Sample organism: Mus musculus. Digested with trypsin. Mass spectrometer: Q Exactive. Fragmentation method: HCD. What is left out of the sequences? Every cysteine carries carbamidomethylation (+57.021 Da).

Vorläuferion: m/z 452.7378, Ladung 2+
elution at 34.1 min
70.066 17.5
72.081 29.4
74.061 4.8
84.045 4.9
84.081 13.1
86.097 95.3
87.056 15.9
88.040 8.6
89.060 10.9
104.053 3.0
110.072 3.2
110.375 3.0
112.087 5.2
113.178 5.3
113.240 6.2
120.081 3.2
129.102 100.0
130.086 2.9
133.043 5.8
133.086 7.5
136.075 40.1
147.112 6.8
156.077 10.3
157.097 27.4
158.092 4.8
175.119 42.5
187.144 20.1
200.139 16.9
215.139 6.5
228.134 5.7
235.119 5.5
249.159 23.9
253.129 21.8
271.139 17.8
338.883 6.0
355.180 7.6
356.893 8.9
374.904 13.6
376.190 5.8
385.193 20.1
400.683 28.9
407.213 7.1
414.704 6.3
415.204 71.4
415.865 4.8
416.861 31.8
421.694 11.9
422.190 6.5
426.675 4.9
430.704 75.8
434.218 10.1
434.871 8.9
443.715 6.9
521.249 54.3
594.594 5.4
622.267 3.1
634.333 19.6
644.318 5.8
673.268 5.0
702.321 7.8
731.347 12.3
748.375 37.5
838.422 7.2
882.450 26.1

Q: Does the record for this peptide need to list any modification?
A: Nope.

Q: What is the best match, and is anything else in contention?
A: GVNLSCVR
Reliability: 99%

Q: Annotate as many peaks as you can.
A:
* 175.119 = y1 +R
* 434.218 = y3 +CV
* 521.249 = y4 +S
* 634.333 = y5 +L
* 748.375 = y6 +N
* 157.097 = b2 +GV
* 271.139 = b3 +N
* 158.092 = y1-17
* 731.347 = y6-17
* 253.129 = b3-18
* 129.102 = a2
* 200.139 = internal NL-28
* 228.134 = internal NL
* 72.081 = Imm-V
* 86.097 = Imm-L/I
* 87.056 = Imm-N
* 112.087 = Imm-R-17
* 133.043 = Imm-C(cam)

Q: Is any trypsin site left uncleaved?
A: It has none.

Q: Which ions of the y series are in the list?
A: y1, y3, y4, y5 and y6.